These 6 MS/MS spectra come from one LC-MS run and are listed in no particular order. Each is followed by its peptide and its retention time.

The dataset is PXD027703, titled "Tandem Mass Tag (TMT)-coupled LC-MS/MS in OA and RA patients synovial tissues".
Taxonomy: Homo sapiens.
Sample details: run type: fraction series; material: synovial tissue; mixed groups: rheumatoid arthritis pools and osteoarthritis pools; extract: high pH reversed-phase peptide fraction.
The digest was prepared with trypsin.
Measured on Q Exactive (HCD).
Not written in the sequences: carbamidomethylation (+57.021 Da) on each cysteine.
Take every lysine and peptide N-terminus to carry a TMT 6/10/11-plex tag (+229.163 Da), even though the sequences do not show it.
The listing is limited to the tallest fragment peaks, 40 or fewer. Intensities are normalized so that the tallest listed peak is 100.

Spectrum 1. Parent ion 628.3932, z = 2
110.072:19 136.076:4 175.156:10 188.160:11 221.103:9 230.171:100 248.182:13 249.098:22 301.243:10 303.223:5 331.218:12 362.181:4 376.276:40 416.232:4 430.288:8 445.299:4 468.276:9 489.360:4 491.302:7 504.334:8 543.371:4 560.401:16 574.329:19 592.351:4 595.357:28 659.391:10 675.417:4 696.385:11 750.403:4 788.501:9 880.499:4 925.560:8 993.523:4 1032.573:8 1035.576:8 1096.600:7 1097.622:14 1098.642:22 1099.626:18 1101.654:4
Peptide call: THLDALK
Reliability: near certain
Could also be: none close
Peak assignments:
110.072 19 Imm-H
136.076 4 none
175.156 10 none
188.160 11 none
221.103 9 none
230.171 100 intact tag
248.182 13 none
249.098 22 none
301.243 10 none
303.223 5 a1
331.218 12 b1
362.181 4 none
376.276 40 y1
416.232 4 none
430.288 8 none
445.299 4 none
468.276 9 b2
489.360 4 y2
491.302 7 none
504.334 8 none
543.371 4 y3-NH3
560.401 16 y3
574.329 19 none
592.351 4 none
595.357 28 none
659.391 10 none
675.417 4 y4
696.385 11 b4
750.403 4 none
788.501 9 y5
880.499 4 b6
925.560 8 y6
993.523 4 none
1032.573 8 none
1035.576 8 none
1096.600 7 none
1097.622 14 none
1098.642 22 none
1099.626 18 none
1101.654 4 none
tR = 21.1 min

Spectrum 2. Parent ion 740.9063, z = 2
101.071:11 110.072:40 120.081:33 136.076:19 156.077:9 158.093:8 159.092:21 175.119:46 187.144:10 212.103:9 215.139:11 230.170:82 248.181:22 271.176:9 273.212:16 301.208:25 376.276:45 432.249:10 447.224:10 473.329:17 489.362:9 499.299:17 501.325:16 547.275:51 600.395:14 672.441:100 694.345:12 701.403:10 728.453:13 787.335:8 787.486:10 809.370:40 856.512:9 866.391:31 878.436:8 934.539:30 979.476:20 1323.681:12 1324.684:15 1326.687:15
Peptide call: AMDFN(deam)GILTIR
Reliability: near certain
Could also be: none close
Peak assignments:
101.071 11 none
110.072 40 none
120.081 33 Imm-F
136.076 19 none
156.077 9 none
158.093 8 y1-NH3
159.092 21 none
175.119 46 y1
187.144 10 internal LT-CO
212.103 9 none
215.139 11 internal LT
230.170 82 intact tag
248.181 22 none
271.176 9 y2-NH3
273.212 16 a1
301.208 25 b1
376.276 45 none
432.249 10 b2
447.224 10 none
473.329 17 none
489.362 9 none
499.299 17 none
501.325 16 none
547.275 51 b3
600.395 14 none
672.441 100 y6
694.345 12 b4
701.403 10 none
728.453 13 none
787.335 8 none
787.486 10 none
809.370 40 b5
856.512 9 none
866.391 31 b6
878.436 8 none
934.539 30 y8
979.476 20 b7
1323.681 12 none
1324.684 15 none
1326.687 15 none
tR = 45.2 min

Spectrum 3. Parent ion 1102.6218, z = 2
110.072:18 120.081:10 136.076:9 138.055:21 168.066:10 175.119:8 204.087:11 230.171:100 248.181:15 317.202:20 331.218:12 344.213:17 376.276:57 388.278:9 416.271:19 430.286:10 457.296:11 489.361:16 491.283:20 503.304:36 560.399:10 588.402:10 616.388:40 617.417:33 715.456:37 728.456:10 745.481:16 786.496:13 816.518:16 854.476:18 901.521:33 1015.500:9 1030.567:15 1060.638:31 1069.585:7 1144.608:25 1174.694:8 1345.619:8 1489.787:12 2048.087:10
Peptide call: SVSLVADENPFAQGALK
Reliability: near certain
Could also be: none close
Peak assignments:
110.072 18 none
120.081 10 Imm-F
136.076 9 none
138.055 21 none
168.066 10 none
175.119 8 none
204.087 11 none
230.171 100 intact tag
248.181 15 none
317.202 20 b1
331.218 12 none
344.213 17 none
376.276 57 y1
388.278 9 a2
416.271 19 b2
430.286 10 none
457.296 11 none
489.361 16 y2
491.283 20 none
503.304 36 b3
560.399 10 y3
588.402 10 none
616.388 40 b4
617.417 33 y4
715.456 37 b5
728.456 10 y5-NH3
745.481 16 y5
786.496 13 b6
816.518 16 y6
854.476 18 none
901.521 33 b7
1015.500 9 none
1030.567 15 b8
1060.638 31 y8
1069.585 7 none
1144.608 25 b9
1174.694 8 none
1345.619 8 none
1489.787 12 y12
2048.087 10 none
tR = 43.6 min

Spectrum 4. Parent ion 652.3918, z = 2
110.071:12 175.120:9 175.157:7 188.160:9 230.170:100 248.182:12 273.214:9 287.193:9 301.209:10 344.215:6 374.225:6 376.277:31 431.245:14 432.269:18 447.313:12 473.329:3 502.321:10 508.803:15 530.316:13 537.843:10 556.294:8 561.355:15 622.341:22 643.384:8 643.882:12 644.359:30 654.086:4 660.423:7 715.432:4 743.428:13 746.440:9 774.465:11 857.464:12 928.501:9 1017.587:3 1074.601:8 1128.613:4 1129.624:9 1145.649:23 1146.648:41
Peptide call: GSGVNVNAK
Reliability: near certain
Could also be: none close
Peak assignments:
110.071 12 none
175.120 9 none
175.157 7 none
188.160 9 none
230.170 100 intact tag
248.182 12 none
273.214 9 none
287.193 9 b1
301.209 10 none
344.215 6 none
374.225 6 b2
376.277 31 y1
431.245 14 b3
432.269 18 none
447.313 12 y2
473.329 3 none
502.321 10 a4
508.803 15 none
530.316 13 b4
537.843 10 none
556.294 8 none
561.355 15 y3
622.341 22 none
643.384 8 prec-H2O^2+
643.882 12 prec-NH3^2+
644.359 30 b5
654.086 4 none
660.423 7 y4
715.432 4 a6
743.428 13 b6
746.440 9 none
774.465 11 y5
857.464 12 b7
928.501 9 b8
1017.587 3 y8
1074.601 8 none
1128.613 4 none
1129.624 9 none
1145.649 23 none
1146.648 41 none
tR = 17.4 min

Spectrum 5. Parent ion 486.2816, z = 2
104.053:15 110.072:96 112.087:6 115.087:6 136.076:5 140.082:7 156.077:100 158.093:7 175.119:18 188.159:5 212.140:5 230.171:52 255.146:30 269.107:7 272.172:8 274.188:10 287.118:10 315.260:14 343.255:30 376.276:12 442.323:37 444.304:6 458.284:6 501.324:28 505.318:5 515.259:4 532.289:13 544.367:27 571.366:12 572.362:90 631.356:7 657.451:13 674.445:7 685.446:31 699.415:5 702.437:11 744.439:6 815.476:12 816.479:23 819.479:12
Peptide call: LTGAIMH
Reliability: near certain
Could also be: none close
Peak assignments:
104.053 15 Imm-M
110.072 96 Imm-H
112.087 6 none
115.087 6 none
136.076 5 none
140.082 7 none
156.077 100 y1
158.093 7 none
175.119 18 none
188.159 5 none
212.140 5 none
230.171 52 intact tag
255.146 30 none
269.107 7 y2-H2O
272.172 8 none
274.188 10 none
287.118 10 y2
315.260 14 a1
343.255 30 b1
376.276 12 none
442.323 37 none
444.304 6 b2
458.284 6 none
501.324 28 b3
505.318 5 none
515.259 4 none
532.289 13 none
544.367 27 a4
571.366 12 none
572.362 90 b4
631.356 7 none
657.451 13 a5
674.445 7 none
685.446 31 b5
699.415 5 none
702.437 11 none
744.439 6 none
815.476 12 none
816.479 23 none
819.479 12 none
tR = 25.2 min

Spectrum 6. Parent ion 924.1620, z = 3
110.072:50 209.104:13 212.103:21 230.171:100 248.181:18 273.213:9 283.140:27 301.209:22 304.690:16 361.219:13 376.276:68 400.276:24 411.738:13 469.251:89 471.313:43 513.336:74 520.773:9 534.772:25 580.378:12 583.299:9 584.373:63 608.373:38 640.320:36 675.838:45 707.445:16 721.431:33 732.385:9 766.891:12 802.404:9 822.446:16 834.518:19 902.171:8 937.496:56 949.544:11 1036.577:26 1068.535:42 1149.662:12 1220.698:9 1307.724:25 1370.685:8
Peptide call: AVAHVDDMPNALSALSDLHAHK
Reliability: near certain
Could also be: none close
Peak assignments:
110.072 50 Imm-H
209.104 13 internal AH
212.103 21 internal PN
230.171 100 intact tag
248.181 18 none
273.213 9 a1
283.140 27 internal PNA
301.209 22 b1
304.690 16 b4^2+
361.219 13 y4^2+
376.276 68 y1
400.276 24 b2
411.738 13 b6^2+
469.251 89 b7^2+
471.313 43 b3
513.336 74 y2
520.773 9 none
534.772 25 b8^2+
580.378 12 a4
583.299 9 b9^2+
584.373 63 y3
608.373 38 b4
640.320 36 b10^2+
675.838 45 b11^2+
707.445 16 b5
721.431 33 y4
732.385 9 b12^2+
766.891 12 b13-H2O^2+
802.404 9 b14-H2O^2+
822.446 16 none
834.518 19 y5
902.171 8 none
937.496 56 b7
949.544 11 y6
1036.577 26 y7
1068.535 42 b8
1149.662 12 y8
1220.698 9 y9
1307.724 25 y10
1370.685 8 none
tR = 40.5 min